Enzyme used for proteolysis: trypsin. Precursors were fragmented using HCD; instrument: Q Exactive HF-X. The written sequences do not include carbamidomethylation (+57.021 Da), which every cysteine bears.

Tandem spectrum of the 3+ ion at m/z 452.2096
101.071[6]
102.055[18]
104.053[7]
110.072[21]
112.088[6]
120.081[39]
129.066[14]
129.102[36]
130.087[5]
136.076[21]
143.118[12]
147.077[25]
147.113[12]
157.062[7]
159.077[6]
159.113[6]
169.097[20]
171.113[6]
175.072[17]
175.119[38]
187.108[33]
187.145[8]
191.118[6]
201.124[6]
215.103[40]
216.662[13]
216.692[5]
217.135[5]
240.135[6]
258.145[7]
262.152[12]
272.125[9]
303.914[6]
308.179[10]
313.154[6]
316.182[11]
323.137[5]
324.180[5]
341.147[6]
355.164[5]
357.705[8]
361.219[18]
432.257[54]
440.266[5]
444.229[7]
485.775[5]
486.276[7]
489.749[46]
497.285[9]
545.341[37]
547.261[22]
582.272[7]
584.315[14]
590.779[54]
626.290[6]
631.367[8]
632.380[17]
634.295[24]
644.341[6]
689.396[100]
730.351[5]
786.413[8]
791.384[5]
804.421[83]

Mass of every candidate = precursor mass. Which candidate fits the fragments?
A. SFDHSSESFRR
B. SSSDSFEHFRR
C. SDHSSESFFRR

The answer is B. How many b and y ions match? 2 for A, 7 for B and 2 for C.

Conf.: 0.99
Annotated peaks: 102.06 immonium E; 110.07 immonium H; 112.09 immonium R-NH3; 120.08 immonium F; 147.08 a2; 157.06 b2-H2O; 175.07 b2; 175.12 y1; 308.18 y4 2+; 489.75 y7 2+; 547.26 y8 2+; 582.27 y9-NH3 2+; 590.78 y9 2+; 634.30 y10 2+